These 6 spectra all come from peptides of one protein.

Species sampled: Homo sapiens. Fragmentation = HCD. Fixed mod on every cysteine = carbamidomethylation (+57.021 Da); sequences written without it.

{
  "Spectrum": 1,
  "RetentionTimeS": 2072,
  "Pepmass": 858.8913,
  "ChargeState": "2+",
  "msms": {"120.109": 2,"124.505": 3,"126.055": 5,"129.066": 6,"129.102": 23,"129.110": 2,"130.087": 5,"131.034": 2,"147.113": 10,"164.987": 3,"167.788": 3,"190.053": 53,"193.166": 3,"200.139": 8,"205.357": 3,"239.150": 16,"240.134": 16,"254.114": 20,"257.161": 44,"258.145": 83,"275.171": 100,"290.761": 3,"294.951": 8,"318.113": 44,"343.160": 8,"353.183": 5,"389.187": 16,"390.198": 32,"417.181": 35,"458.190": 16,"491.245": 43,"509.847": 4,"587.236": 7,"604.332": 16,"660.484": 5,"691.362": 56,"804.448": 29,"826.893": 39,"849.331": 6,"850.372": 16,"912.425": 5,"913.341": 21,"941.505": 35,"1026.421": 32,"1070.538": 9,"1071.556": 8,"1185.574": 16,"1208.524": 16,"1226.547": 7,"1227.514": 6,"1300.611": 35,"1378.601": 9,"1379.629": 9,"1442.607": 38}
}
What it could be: {"(+42.01)-M(+15.99)QVDDEHLSLTDQK": "almost certain, 99%"}
Interpreted peaks: 129.102 is y1-H2O; 130.087 is y1-NH3; 147.113 is y1; 190.053 is b1; 254.114 is b2-CH4SO; 257.161 is y2-H2O; 258.145 is y2-NH3; 275.171 is y2; 318.113 is b2; 343.160 is internal-QVD; 353.183 is b3-CH4SO; 389.187 is a3; 390.198 is y3; 417.181 is b3; 458.190 is internal-QVDD; 491.245 is y4; 604.332 is y5; 691.362 is y6; 804.448 is y7; 826.893 is precursor-CH4SO^2; 849.331 is b7-CH4SO; 850.372 is precursor-NH3^2; 913.341 is b7; 941.505 is y8; 1026.421 is b8; 1070.538 is y9; 1185.574 is y10; 1208.524 is b10-H2O; 1226.547 is b10; 1300.611 is y11; 1442.607 is b12

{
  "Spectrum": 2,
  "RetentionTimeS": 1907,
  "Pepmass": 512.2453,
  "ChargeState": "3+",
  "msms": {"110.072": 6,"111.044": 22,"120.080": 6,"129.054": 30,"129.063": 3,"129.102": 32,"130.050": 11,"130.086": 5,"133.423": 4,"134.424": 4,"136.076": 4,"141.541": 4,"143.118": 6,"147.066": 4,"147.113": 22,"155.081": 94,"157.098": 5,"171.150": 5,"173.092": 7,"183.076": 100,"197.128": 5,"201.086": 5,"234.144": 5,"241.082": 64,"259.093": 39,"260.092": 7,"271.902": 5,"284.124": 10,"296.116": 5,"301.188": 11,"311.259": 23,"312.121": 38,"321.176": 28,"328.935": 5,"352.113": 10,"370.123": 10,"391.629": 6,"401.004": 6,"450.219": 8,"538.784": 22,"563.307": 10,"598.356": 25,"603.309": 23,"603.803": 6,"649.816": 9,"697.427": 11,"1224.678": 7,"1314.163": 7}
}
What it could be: {"EAEEEIDRLESSK": "almost certain, 99%"}
Interpreted peaks: 129.102 is y1-H2O; 130.086 is y1-NH3; 147.113 is y1; 173.092 is a2; 183.076 is b2-H2O; 201.086 is b2; 234.144 is y2; 312.121 is b3-H2O; 321.176 is y3; 450.219 is y4; 538.784 is y9^2; 563.307 is y5; 603.309 is y10^2

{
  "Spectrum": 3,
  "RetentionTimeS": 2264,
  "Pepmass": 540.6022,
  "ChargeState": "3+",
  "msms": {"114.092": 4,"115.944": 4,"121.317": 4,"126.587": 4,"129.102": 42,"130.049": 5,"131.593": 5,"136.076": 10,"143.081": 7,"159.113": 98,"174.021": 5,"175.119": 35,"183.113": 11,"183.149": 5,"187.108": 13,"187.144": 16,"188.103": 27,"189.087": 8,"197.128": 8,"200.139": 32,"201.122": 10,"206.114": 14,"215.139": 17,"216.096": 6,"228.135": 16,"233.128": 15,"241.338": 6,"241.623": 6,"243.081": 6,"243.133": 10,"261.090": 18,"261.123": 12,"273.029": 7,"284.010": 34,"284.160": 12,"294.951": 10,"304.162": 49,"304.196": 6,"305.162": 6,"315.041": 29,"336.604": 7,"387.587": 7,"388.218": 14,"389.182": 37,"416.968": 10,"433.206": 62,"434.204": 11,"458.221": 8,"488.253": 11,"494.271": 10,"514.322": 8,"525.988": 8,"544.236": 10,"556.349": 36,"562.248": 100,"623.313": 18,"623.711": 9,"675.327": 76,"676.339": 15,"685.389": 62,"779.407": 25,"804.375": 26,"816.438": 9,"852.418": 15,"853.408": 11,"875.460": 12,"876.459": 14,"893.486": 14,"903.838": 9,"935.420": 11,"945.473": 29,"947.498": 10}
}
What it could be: {"KVSQLEMELEEER": "almost certain, 99%"}
Interpreted peaks: 175.119 is y1; 304.162 is y2; 433.206 is y3; 544.236 is y4-H2O; 556.349 is b5; 562.248 is y4; 675.327 is y5; 685.389 is b6; 804.375 is y6; 816.438 is b7; 935.420 is y7; 945.473 is b8

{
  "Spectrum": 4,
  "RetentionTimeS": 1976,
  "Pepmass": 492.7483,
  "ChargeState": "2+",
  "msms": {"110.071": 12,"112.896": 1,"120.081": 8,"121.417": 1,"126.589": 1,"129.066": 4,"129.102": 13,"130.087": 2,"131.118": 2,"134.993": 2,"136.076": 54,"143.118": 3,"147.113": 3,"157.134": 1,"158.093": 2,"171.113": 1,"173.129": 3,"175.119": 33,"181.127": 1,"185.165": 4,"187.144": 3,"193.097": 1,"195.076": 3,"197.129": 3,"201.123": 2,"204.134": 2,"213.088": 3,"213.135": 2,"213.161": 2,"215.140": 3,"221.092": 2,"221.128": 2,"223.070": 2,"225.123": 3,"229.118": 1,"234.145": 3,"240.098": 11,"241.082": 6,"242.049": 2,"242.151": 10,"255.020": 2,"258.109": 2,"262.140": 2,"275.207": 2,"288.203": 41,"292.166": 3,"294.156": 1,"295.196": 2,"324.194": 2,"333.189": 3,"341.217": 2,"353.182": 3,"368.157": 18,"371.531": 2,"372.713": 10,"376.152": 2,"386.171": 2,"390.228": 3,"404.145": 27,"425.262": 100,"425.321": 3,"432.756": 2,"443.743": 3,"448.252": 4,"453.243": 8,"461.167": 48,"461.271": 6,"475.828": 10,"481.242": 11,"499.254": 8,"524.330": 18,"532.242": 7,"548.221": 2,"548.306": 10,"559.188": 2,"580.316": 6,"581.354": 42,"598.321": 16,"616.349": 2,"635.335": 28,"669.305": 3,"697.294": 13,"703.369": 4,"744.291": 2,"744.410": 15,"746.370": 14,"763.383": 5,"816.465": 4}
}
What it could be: {"(-17.03)-QEYGVHLR": "almost certain, 99%"}
Interpreted peaks: 110.071 is imm. H; 136.076 is imm. Y; 158.093 is y1-NH3; 175.119 is y1; 193.097 is internal-YG-CO; 213.088 is a2; 221.092 is internal-YG; 223.070 is b2-H2O; 241.082 is b2; 288.203 is y2; 294.156 is internal-GVH; 372.713 is y6^2; 376.152 is a3; 404.145 is b3; 425.262 is y3; 461.167 is b4; 524.330 is y4; 581.354 is y5; 669.305 is a6; 697.294 is b6; 744.410 is y6

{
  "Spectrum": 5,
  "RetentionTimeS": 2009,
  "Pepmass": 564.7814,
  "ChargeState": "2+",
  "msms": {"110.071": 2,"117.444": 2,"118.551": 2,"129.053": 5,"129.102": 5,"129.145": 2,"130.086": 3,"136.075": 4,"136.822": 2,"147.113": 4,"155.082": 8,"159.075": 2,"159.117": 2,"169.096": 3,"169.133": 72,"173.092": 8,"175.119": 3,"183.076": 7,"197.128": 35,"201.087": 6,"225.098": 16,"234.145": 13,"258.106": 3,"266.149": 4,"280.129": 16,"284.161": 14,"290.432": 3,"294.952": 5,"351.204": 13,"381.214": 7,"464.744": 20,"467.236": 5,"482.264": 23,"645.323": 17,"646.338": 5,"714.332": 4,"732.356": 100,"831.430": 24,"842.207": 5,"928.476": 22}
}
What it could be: {"EAPVSYTFSK": "almost certain, 99%"}
Interpreted peaks: 129.102 is y1-H2O; 130.086 is y1-NH3; 136.075 is imm. Y; 147.113 is y1; 169.096 is internal-AP; 169.133 is internal-PV-CO; 173.092 is a2; 183.076 is b2-H2O; 197.128 is internal-PV; 201.087 is b2; 234.145 is y2; 266.149 is internal-PVS-H2O; 280.129 is b3-H2O; 284.161 is internal-PVS; 381.214 is y3; 464.744 is y8^2; 482.264 is y4; 645.323 is y5; 732.356 is y6; 831.430 is y7; 928.476 is y8

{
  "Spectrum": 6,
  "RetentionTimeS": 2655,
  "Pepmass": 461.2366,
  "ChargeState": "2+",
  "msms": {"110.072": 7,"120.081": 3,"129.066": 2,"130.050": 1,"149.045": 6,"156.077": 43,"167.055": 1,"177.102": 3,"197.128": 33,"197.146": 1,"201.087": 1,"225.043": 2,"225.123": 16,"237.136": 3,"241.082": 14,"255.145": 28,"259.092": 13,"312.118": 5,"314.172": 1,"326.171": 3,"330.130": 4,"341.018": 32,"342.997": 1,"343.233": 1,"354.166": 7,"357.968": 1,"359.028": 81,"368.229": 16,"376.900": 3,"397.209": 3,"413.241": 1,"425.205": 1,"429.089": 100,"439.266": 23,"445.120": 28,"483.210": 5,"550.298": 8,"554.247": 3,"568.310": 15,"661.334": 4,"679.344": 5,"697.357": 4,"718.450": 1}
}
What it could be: {"(-17.03)-QLEEALVH": "almost certain, 99%"}
Interpreted peaks: 110.072 is imm. H; 156.077 is y1; 197.128 is a2; 201.087 is internal-EA; 225.123 is b2; 237.136 is y2-H2O; 241.082 is internal-EE-H2O; 255.145 is y2; 259.092 is internal-EE; 312.118 is internal-EEA-H2O; 314.172 is internal-EAL; 326.171 is a3; 330.130 is internal-EEA; 354.166 is b3; 368.229 is y3; 413.241 is internal-EALV; 439.266 is y4; 483.210 is b4; 550.298 is y5-H2O; 554.247 is b5; 568.310 is y5; 679.344 is y6-H2O; 697.357 is y6

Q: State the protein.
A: Cingulin-like protein 1 (CGNL1, Q0VF96).

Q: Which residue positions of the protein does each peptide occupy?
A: QEYGVHLR (13-20), QLEEALVH (875-882), KVSQLEMELEEER (1069-1081), MQVDDEHLSLTDQK (1188-1201), EAEEEIDRLESSK (1217-1229), EAPVSYTFSK (1285-1294).

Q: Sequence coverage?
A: The coverage comes to 66 of 1302 residues, or 5%.